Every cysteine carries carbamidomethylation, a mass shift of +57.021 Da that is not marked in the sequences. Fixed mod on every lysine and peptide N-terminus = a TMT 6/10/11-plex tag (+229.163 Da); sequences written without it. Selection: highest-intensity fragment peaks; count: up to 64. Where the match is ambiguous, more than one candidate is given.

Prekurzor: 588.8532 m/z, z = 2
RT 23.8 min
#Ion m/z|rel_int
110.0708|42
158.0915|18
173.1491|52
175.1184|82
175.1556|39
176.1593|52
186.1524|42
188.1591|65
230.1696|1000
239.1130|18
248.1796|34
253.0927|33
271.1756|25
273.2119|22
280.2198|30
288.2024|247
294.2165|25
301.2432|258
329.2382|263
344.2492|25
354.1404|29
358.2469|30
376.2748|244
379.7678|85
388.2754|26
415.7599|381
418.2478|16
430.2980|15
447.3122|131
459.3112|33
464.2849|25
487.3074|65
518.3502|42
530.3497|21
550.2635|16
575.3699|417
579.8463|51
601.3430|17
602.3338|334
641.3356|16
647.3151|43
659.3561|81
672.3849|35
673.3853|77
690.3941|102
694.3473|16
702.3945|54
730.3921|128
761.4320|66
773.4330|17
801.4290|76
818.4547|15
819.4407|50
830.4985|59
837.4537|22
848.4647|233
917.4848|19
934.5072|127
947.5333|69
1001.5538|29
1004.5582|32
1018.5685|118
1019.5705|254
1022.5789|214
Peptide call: VSADGAAK - 99%
Modifications: only the fixed ones; Elemental formula: C45[13C]8H91N11[15N]2O16; Precursor error: +0.2 ppm; Matched intensity: 58%; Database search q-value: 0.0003; Stretches of unproven order: none
Peak assignments: 376.27 (y1) | 447.31 (y2) | 518.35 (y3) | 575.37 (y4) | 690.39 (y5) | 761.43 (y6) | 848.46 (y7) | 329.24 (b1) | 487.31 (b3) | 602.33 (b4) | 659.36 (b5) | 730.39 (b6) | 801.43 (b7) | 672.38 (y5-H2O) | 301.24 (a1) | 388.28 (a2) | 459.31 (a3) | 702.39 (a6) | 773.43 (a7) | 579.85 (prec-H2O++) | 230.17 (cleaved tag)

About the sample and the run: The study covers Homo sapiens and Mus musculus. Sample details: method: TMT isobaric labelling, high pH reversed-phase fractionation, nanoLC-MS/MS DDA; fraction: fraction 11. Proteins were proteolysed with trypsin. Fragmentation was done with HCD.